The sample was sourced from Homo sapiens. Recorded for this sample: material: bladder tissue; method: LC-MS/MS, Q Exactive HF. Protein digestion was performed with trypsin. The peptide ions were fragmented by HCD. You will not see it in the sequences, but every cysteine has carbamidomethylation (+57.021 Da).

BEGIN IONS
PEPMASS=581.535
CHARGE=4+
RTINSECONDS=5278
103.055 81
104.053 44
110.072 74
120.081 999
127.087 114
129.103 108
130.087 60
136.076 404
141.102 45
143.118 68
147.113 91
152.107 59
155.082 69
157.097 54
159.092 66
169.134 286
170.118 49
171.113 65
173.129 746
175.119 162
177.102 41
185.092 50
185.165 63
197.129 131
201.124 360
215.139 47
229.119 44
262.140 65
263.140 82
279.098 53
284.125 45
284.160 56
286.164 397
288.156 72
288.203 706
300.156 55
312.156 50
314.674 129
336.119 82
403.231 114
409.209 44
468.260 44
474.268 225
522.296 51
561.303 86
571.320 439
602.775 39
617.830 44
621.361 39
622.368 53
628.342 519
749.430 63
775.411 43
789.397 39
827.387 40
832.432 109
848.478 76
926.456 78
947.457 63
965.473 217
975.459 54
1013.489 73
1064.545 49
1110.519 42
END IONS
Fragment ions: 120.081 F immonium, 173.129 a2, 288.203 y2, 628.342 y6, 571.320 y5, 136.076 Y immonium, 286.164 y5 2+, 201.124 b2, 169.134 internal PV-CO, 474.268 y4, 175.119 y1, 197.129 internal PV, 314.674 y6 2+, 127.087 internal GP-CO, 403.231 y3, 832.432 y8, 336.119 internal YDG, 263.140 internal VY, 110.072 H immonium, 288.156 b3, 155.082 internal GP, 947.457 y9, 284.160 internal SPV, 300.156 internal ADL, 157.097 internal SP-CO, 279.098 internal YD, 185.092 internal SP, 284.125 internal PAD, 229.119 internal DL, 104.053 M immonium, 775.411 y7, 1110.519 y10
Leading candidate: SLSPVFNHTMVYDGFGPADLR, secure, 99%
Modified residues: none
Formula: C105H155N27O31S
Share of listed intensity explained: 77%
From protein: Synaptotagmin-like protein 1 (SYTL1, Q8IYJ3)
Position in protein: 468-488
Precursor neutral mass: 2322.111 Da
Stretches of unproven order: S1-L2, P4-V11